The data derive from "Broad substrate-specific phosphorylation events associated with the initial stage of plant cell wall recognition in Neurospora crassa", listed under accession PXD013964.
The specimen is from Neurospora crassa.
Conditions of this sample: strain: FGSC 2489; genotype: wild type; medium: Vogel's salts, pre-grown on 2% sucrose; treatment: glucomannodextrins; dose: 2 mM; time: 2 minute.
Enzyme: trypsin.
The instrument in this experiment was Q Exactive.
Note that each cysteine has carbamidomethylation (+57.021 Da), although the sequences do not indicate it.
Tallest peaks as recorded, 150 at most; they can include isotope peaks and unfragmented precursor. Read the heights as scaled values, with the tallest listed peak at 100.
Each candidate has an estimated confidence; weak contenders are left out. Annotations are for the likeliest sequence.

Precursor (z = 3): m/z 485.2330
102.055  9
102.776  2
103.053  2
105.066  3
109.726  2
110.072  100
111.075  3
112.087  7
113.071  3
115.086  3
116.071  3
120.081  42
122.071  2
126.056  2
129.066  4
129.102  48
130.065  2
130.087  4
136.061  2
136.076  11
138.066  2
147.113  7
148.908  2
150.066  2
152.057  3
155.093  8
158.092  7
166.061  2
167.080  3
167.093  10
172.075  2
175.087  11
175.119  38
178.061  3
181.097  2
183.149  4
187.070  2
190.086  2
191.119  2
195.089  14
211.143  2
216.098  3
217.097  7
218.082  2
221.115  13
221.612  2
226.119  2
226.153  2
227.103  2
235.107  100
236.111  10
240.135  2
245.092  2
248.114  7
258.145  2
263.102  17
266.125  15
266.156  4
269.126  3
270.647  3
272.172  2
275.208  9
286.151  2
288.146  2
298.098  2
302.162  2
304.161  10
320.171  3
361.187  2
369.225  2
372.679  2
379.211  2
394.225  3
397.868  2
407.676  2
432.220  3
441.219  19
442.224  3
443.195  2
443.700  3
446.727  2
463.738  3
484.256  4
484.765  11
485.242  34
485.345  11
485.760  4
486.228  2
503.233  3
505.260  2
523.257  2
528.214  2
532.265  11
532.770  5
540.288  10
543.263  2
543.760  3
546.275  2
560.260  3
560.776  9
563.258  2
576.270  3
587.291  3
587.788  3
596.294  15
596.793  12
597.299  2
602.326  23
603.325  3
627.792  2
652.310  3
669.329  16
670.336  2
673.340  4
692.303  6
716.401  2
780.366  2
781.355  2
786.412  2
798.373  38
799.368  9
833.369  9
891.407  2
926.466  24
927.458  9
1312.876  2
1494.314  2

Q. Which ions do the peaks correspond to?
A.
ion	m/z
y1	175.119
y2	304.161
y3	441.219
y3++	221.115
y4	540.288
y4++	270.647
y5	669.329
y6	798.373
y7	926.466
y7++	463.738
y8++	532.265
y9++	560.776
y10++	596.294
y10+++	397.868
b2	263.102
b5	528.214
y1-NH3	158.092
y2-H2O	286.151
y4-NH3	523.257
y5-NH3	652.310
y6-H2O	780.366
y10-H2O++	587.291
b2-H2O	245.092
a2	235.107
internal AG	129.066
internal GH-CO	167.093
internal GH	195.089
internal KE-H2O	240.135
internal KE	258.145
internal AGH	266.125
imm E	102.055
imm H	110.072
imm R-NH3	112.087
imm F	120.081
imm H isotope	111.075
a2 isotope	236.111
y3 isotope	442.224
y8++ isotope	532.770
y10-H2O++ isotope	587.788
y10++ isotope	596.793
y10++ 2nd isotope	597.299
y5 isotope	670.336

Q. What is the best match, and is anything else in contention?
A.
* DFAGHKEEVHER (confident)